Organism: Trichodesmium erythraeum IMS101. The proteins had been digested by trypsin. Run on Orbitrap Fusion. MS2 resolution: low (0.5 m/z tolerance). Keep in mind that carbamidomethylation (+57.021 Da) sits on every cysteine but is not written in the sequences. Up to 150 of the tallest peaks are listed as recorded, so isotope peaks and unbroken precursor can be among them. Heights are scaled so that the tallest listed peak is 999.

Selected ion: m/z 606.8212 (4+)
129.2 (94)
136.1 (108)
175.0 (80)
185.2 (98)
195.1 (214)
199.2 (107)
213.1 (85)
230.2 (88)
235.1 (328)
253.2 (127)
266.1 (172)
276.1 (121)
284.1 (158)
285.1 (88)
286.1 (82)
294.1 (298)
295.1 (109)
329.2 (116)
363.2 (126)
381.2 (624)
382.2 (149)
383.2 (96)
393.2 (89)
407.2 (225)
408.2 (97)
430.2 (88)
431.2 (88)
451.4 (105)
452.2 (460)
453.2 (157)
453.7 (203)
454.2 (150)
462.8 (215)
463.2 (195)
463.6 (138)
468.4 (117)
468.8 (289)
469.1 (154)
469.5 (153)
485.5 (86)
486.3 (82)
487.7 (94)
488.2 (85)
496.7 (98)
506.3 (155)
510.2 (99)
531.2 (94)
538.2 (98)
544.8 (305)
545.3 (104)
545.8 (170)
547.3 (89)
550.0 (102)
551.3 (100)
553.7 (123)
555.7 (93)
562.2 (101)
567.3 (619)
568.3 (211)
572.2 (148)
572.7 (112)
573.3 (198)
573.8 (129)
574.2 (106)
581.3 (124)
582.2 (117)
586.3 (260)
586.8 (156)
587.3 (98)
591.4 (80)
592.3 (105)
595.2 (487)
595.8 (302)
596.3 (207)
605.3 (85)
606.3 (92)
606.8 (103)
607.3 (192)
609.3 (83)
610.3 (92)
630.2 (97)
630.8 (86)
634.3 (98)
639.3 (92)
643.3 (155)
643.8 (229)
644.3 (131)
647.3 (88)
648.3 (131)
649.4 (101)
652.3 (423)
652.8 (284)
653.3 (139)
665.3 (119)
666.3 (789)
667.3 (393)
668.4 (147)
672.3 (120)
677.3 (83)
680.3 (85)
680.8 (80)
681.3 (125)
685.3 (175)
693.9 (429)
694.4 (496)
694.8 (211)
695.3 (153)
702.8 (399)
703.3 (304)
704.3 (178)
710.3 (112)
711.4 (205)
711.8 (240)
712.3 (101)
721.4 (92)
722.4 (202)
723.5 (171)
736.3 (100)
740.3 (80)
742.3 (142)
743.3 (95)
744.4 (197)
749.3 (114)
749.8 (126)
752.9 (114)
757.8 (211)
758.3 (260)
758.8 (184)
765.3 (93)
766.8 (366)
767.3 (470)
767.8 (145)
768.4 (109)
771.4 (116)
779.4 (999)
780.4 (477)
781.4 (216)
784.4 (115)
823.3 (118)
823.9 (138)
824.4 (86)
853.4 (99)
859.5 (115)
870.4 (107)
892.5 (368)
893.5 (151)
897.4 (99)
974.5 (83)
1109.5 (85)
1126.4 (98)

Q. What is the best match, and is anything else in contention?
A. HGVITTIHDNTNTQIIVDAPHK
P(correct): 0.99
Runners-up: none

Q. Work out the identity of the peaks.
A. [(779.4, "y7"), (666.3, "y6"), (381.2, "y3"), (567.3, "y5"), (595.2, "b11++"), (780.4, "y7 isotope"), (767.3, "b14++"), (452.2, "y4"), (693.9, "b13-H2O++"), (652.3, "b12++"), (702.8, "b13++"), (667.3, "y6 isotope"), (892.5, "y8"), (544.8, "b10++"), (294.1, "b3"), (407.2, "b4"), (195.1, "b2"), (568.3, "y5 isotope"), (722.4, "b7"), (266.1, "a3 or y2-H2O"), (284.1, "y2"), (453.2, "y4 isotope"), (893.5, "y8 isotope"), (382.2, "y3 isotope"), (648.3, "y6-H2O"), (363.2, "y3-H2O"), (276.1, "b3-H2O"), (859.5, "b8"), (609.3, "b6"), (974.5, "b9")]

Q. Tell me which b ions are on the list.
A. b2, b3, b4, b6, b7, b8, b9, b10, b11, b12, b13 and b14.

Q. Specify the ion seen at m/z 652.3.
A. The identity of the m/z 652.3 peak is b12++: the first 12 residues (HGVITTIHDNTN), charge 2+.

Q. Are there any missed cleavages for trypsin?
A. Missed cleavages: none.